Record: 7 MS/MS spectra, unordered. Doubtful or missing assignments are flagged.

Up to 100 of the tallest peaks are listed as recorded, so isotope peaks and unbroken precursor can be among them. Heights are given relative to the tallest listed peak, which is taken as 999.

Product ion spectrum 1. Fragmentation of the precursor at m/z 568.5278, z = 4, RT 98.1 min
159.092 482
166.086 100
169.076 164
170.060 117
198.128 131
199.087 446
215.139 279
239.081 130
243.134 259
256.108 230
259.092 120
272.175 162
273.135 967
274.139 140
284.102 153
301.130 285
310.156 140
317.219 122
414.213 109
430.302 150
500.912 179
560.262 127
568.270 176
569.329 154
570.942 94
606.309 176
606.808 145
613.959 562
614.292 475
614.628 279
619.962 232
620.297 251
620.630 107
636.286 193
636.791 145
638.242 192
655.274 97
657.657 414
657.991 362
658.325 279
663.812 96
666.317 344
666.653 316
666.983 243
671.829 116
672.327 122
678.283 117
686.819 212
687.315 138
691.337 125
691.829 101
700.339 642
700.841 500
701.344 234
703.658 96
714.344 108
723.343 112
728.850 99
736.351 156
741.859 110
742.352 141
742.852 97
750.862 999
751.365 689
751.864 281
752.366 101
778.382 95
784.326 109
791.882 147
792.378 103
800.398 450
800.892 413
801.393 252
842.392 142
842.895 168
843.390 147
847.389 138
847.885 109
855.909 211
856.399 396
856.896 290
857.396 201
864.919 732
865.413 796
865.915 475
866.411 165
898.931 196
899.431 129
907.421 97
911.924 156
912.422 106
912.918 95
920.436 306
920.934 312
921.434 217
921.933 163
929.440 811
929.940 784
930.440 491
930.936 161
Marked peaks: no assignments
Assignment: unknown

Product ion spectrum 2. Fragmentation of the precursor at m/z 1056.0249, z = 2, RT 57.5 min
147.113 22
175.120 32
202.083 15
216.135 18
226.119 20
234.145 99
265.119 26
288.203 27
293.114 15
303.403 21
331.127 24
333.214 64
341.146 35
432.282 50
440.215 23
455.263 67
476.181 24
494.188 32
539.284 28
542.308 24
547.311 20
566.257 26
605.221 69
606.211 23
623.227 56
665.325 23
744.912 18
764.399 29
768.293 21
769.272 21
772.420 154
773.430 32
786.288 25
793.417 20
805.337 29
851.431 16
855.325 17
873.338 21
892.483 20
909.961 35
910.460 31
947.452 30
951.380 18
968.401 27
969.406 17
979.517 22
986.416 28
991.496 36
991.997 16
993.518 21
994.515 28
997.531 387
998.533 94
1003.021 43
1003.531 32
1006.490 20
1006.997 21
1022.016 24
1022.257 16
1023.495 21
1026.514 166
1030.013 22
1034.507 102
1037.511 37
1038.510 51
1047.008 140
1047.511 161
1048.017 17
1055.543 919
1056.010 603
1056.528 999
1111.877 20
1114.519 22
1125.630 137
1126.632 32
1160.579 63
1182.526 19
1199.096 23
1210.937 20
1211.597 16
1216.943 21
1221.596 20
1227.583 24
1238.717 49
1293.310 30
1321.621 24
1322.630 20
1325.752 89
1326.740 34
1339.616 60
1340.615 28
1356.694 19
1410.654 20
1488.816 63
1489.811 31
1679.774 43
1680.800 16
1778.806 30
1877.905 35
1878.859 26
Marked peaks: 147.113 y1 | 202.083 int(SN) | 216.135 y2-H2O | 226.119 int(PQ) | 234.145 y2 | 265.119 a2 | 293.114 b2 | 331.127 int(SNE) | 333.214 y3 | 341.146 int(PQD) | 432.282 y4 | 440.215 int(PQDV) | 476.181 b4-H2O | 494.188 b4 | 539.284 int(PQDVV) | 547.311 y5 | 566.257 int(PQPQD) | 605.221 b5-H2O | 606.211 b5-NH3 | 623.227 b5 | 665.325 int(PQPQDV) | 744.912 y13++ | 768.293 b6-H2O | 769.272 b6-NH3 | 772.420 y7 | 773.430 y7 isotope | 786.288 b6 | 855.325 b7-H2O | 873.338 b7 | 909.961 y16++ | 910.460 y16++ isotope | 968.401 b8-H2O | 969.406 b8-H2O isotope | 979.517 y9-H2O | 986.416 b8 | 991.496 y17++ | 991.997 y17++ isotope | 997.531 y9 | 998.533 y9 isotope | 1047.008 parent-H2O++ | 1047.511 parent-H2O++ isotope | 1048.017 parent-H2O++ 2nd isotope | 1114.519 b9 | 1125.630 y10 | 1126.632 y10 isotope | 1238.717 y11 | 1321.621 b11-H2O | 1322.630 b11-H2O isotope | 1325.752 y12 | 1339.616 b11 | 1340.615 b11 isotope | 1488.816 y13 | 1489.811 y13 isotope | 1679.774 b14 | 1778.806 b15 | 1877.905 b16
Assignment: EYSNEYSLKPQPQDVVSK [near certain]
Explained intensity: 41% | Organism: Homo sapiens | Peptide ends: one end was not made by the enzyme

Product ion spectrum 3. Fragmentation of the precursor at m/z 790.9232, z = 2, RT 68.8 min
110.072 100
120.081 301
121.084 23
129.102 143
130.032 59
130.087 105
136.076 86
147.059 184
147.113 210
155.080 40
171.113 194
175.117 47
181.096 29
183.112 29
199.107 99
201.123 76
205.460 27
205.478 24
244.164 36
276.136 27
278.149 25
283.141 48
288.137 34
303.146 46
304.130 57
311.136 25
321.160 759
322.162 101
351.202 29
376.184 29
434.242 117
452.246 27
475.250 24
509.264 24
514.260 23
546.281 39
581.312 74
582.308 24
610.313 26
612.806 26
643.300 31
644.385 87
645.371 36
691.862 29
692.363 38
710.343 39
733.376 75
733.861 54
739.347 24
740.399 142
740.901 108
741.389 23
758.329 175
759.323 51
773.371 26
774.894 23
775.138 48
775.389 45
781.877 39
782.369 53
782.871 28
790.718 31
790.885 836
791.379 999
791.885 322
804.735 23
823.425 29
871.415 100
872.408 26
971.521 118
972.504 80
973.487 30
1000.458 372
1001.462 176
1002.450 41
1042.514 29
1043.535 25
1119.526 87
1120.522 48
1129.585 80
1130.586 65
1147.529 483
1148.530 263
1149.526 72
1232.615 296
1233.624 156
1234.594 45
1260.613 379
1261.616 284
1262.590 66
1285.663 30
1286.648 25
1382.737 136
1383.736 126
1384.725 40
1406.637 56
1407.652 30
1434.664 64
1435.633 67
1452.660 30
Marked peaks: 129.102 y1-H2O | 130.087 y1-NH3 | 147.113 y1 | 171.113 a2 | 181.096 b2-H2O | 199.107 b2 | 278.149 b3-H2O | 303.146 y2-H2O | 304.130 y2-NH3 | 321.160 y2 | 322.162 y2 isotope | 351.202 int(PPGV) | 434.242 y3 | 452.246 b5 | 610.313 b7 | 644.385 y5 | 691.862 y13++ | 692.363 y13++ isotope | 740.399 y14++ | 740.901 y14++ isotope | 971.521 y8 | 1129.585 y10 | 1130.586 y10 isotope | 1285.663 y12 | 1382.737 y13 | 1383.736 y13 isotope
Assignment: TPPGVSAPTEPLLC(pam)K [very likely]
Explained intensity: 27% | Organism: Homo sapiens

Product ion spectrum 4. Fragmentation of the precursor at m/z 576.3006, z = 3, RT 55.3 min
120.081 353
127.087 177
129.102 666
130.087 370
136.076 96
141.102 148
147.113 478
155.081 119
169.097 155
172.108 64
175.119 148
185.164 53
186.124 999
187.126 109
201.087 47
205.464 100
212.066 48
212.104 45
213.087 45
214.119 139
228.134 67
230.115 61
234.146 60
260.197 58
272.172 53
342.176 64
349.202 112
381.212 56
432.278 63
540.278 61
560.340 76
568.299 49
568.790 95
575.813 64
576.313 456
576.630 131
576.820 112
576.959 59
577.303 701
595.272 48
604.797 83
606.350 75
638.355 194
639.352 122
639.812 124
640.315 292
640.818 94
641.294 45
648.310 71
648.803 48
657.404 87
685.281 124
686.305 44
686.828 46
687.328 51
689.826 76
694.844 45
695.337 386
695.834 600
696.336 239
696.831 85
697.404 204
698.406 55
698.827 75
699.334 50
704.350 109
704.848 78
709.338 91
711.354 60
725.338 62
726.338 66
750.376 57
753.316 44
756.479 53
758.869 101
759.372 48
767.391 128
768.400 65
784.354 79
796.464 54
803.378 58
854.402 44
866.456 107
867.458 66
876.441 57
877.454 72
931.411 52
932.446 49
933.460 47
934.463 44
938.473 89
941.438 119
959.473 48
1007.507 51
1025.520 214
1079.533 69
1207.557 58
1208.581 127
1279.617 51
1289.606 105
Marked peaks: 120.081 immonium F | 129.102 y1-H2O | 130.087 y1-NH3 | 147.113 y1 | 212.066 b2 | 212.104 b4-H2O++ | 260.197 y2 | 349.202 y6++ | 432.278 y4 | 560.340 y5 | 648.310 b11++ | 685.281 b6 | 689.826 b12-H2O++ | 697.404 y6 | 698.406 y6 isotope | 698.827 b12++ | 699.334 b12++ isotope | 725.338 b13-H2O++ | 784.354 b7 | 796.464 y7 | 931.411 b8
Assignment: ND(-h2o)TKEDVFVHQTAIK [likely]; alternatively NDT(-h2o)KEDVFVHQTAIK [long shot]
The doubt is over which residue is modified.

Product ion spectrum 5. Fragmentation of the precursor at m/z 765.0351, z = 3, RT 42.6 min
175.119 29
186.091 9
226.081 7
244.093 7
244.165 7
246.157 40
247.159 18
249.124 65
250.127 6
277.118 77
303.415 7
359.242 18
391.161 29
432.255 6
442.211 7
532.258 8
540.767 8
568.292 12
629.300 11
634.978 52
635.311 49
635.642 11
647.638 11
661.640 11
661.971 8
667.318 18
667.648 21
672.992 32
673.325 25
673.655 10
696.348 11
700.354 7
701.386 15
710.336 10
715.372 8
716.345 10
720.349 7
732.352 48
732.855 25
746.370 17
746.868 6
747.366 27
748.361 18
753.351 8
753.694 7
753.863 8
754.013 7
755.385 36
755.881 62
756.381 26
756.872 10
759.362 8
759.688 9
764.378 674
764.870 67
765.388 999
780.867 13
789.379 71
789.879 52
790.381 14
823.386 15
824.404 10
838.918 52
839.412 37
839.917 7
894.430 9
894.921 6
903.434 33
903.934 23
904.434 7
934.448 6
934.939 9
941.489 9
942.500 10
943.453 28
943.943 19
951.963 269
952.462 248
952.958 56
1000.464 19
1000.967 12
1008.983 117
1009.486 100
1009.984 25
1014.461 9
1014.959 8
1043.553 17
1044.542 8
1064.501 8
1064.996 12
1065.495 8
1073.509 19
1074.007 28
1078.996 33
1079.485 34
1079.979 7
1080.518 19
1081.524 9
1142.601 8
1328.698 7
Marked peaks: 175.119 y1 | 226.081 int(EN-H2O) | 244.093 int(EN) | 249.124 a2 | 250.127 a2 isotope | 277.118 b2 | 391.161 b3 | 532.258 y8-NH3++ | 540.767 y8++ | 568.292 y4 | 634.978 y15+++ | 635.311 y15+++ isotope | 635.642 y15+++ 2nd isotope | 672.992 y16+++ | 673.325 y16+++ isotope | 673.655 y16+++ 2nd isotope | 696.348 y5 | 759.362 parent-NH3+++ | 780.867 y12-NH3++ | 789.379 y12++ | 789.879 y12++ isotope | 790.381 y12++ 2nd isotope | 824.404 y6 | 838.918 y13++ | 839.412 y13++ isotope | 839.917 y13++ 2nd isotope | 894.430 y14-H2O++ | 894.921 y14-NH3++ | 903.434 y14++ | 903.934 y14++ isotope | 904.434 y14++ 2nd isotope | 943.453 y15-NH3++ | 951.963 y15++ | 952.462 y15++ isotope | 952.958 y15++ 2nd isotope | 1000.464 y16-NH3++ | 1000.967 y16-NH3++ isotope | 1008.983 y16++ | 1009.486 y16++ isotope | 1009.984 y16++ 2nd isotope | 1064.501 y17-H2O++ | 1064.996 y17-NH3++ | 1065.495 y17-NH3++ isotope | 1073.509 y17++ | 1074.007 y17++ isotope | 1080.518 y8 | 1081.524 y8 isotope
Assignment: FENPEVPREDQQQQHQQR [near certain]
Explained intensity: 41% | Organism: Homo sapiens | Peptide ends: one end was not made by the enzyme

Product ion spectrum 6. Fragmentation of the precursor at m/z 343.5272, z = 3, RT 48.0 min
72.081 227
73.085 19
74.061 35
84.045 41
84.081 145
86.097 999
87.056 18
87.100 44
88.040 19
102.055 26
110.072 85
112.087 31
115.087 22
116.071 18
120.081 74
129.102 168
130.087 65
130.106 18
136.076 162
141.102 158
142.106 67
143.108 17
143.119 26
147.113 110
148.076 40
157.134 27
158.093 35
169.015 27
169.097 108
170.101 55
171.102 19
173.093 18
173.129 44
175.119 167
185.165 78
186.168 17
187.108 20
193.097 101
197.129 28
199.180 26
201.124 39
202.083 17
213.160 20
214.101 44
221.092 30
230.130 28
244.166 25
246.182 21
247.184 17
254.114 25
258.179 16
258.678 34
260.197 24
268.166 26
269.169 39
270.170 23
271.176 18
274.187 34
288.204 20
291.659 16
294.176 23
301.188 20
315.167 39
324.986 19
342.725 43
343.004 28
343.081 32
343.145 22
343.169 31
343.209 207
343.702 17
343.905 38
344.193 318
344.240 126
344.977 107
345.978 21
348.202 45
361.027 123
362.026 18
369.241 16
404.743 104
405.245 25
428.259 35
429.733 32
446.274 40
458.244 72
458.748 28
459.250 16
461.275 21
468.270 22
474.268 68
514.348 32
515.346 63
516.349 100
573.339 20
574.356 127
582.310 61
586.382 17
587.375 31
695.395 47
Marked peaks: 72.081 immonium V | 73.085 immonium V isotope | 86.097 immonium L/I | 87.056 immonium N | 87.100 immonium L/I isotope | 110.072 immonium H | 112.087 immonium R-NH3 | 136.076 immonium Y | 143.119 a2 | 158.093 y1-NH3 | 175.119 y1 | 274.187 y2 | 291.659 y4++ | 348.202 y5++ | 429.733 y6++ | 458.244 y7++ | 458.748 y7++ isotope | 459.250 y7++ 2nd isotope | 468.270 y3 | 582.310 y4 | 695.395 y5
Assignment: LGYLNH(cam)VR [likely]

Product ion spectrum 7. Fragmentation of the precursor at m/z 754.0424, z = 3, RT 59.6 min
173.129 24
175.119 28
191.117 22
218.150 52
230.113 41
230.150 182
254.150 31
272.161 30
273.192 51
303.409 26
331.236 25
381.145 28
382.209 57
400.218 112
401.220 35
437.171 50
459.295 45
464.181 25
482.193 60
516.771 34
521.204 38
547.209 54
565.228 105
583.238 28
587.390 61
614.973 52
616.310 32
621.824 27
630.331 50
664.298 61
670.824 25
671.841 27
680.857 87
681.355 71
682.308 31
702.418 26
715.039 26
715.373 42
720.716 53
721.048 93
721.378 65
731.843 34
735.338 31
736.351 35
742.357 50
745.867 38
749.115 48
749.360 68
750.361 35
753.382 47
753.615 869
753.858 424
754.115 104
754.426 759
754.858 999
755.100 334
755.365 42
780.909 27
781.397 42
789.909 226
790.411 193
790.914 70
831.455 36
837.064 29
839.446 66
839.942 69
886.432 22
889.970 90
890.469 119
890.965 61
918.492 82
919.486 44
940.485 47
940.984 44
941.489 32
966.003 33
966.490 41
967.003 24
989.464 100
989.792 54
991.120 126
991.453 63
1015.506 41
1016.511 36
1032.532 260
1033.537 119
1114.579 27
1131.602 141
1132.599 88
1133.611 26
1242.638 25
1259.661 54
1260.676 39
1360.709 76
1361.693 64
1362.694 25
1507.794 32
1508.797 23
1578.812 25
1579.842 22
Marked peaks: 218.150 y2 | 230.113 int(TQ) | 230.150 b2 | 254.150 int(TVA-H2O) | 272.161 int(TVA) | 331.236 y3 | 381.145 b3 | 459.295 y5 | 464.181 b4-H2O | 482.193 b4 | 516.771 y10++ | 565.228 b5-H2O | 583.238 b5 | 587.390 y6 | 621.824 y12-NH3++ | 630.331 y12++ | 664.298 b6-H2O | 680.857 y13++ | 681.355 y13++ isotope | 682.308 b6 | 702.418 y7 | 735.338 b7-H2O | 780.909 y15-H2O++ | 781.397 y15-NH3++ | 789.909 y15++ | 790.411 y15++ isotope | 790.914 y15++ 2nd isotope | 831.455 y8 | 839.446 y16++ | 839.942 y16++ isotope | 889.970 y17++ | 890.469 y17++ isotope | 890.965 y17++ 2nd isotope | 918.492 y9 | 940.485 y18++ | 940.984 y18++ isotope | 941.489 y18++ 2nd isotope | 1015.506 y10-NH3 | 1016.511 y10-NH3 isotope | 1032.532 y10 | 1033.537 y10 isotope | 1114.579 y11-NH3 | 1131.602 y11 | 1132.599 y11 isotope | 1133.611 y11 2nd isotope | 1242.638 y12-NH3 | 1259.661 y12 | 1360.709 y13 | 1507.794 y14 | 1508.797 y14 isotope | 1578.812 y15
Assignment: KTC(triox)TTVAFTQVNSEDKGALAK [long shot]

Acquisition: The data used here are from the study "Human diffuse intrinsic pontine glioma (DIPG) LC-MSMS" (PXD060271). Source organism: Homo sapiens. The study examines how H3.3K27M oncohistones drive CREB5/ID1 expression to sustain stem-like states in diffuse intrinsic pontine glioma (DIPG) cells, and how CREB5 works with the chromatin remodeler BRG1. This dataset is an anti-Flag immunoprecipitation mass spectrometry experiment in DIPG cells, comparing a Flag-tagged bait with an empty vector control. The proteins were cleaved with trypsin. These are HCD spectra acquired on Q Exactive HF.